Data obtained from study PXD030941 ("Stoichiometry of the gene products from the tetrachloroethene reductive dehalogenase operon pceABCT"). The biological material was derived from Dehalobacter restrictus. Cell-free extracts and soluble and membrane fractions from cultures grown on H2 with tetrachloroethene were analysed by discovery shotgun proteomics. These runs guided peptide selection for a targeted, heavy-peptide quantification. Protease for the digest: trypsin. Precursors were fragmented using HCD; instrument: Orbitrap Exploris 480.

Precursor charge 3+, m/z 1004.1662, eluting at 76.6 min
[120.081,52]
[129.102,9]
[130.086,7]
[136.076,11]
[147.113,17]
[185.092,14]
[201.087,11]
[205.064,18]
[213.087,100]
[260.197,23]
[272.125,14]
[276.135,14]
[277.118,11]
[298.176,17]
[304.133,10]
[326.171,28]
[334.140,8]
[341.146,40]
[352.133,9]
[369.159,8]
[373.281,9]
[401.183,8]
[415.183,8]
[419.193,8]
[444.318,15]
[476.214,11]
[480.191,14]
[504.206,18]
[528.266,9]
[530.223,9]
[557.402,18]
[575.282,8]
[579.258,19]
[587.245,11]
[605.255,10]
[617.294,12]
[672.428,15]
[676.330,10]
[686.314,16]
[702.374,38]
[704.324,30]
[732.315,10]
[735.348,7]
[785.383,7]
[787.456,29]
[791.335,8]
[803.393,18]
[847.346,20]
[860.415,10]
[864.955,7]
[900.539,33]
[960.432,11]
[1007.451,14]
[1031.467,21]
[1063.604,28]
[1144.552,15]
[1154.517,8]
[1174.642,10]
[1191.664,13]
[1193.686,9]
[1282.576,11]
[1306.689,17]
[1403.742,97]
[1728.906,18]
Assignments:
147.113: y1+
260.197: y2+
373.281: y3+
444.318: y4+
557.402: y5+
672.428: y6+
787.456: y7+
900.539: y8+
1063.604: y9+
1191.664: y10+
1306.689: y11+
1403.742: y12+
702.374: y12++
1728.906: y15+
864.955: y15++
201.087: b2+
272.125: b3+
419.193: b4+
605.255: b6+
704.324: b7+
803.393: b8+
860.415: b9+
1007.451: b10+
1154.517: b11+
1282.576: b12+
129.102: y1-H2O+
130.086: y1-NH3+
1174.642: y10-NH3+
401.183: b4-H2O+
530.223: b5-H2O+
587.245: b6-H2O+
686.314: b7-H2O+
785.383: b8-H2O+
676.330: a7+
185.092: internal-PD-CO
205.064: internal-GM[Oxidation]
213.087: internal-PD
276.135: internal-FQ
277.118: internal-FE
304.133: internal-VGM[Oxidation]
326.171: internal-PDI
334.140: internal-FEG
341.146: internal-QPD
352.133: internal-GM[Oxidation]F
415.183: internal-DDIA
480.191: internal-GM[Oxidation]FQ
504.206: internal-PDQY
617.294: internal-PDQYI
732.315: internal-PDQYID
120.081: imm(F)
136.076: imm(Y)
Best hit: EAAFEGVVGM[Oxidation]FQPDIPDQYIDDIAILK, probability 99%
Modifications: oxidation on M10 | Theoretical neutral mass: 3009.4681 Da | Precursor error: +2.9 ppm | Matched intensity: 86% | Bonds covered: 22 of 26 | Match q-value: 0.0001 | Source protein: Elongation factor G (GQ588_08695, A0A857DHC2) | Location: 169-195 | Organism: Dehalobacter restrictus | Precursor neutral mass: 3009.477 Da | Residues whose order the peaks leave open: E1-A2, E5-G6, P13-I15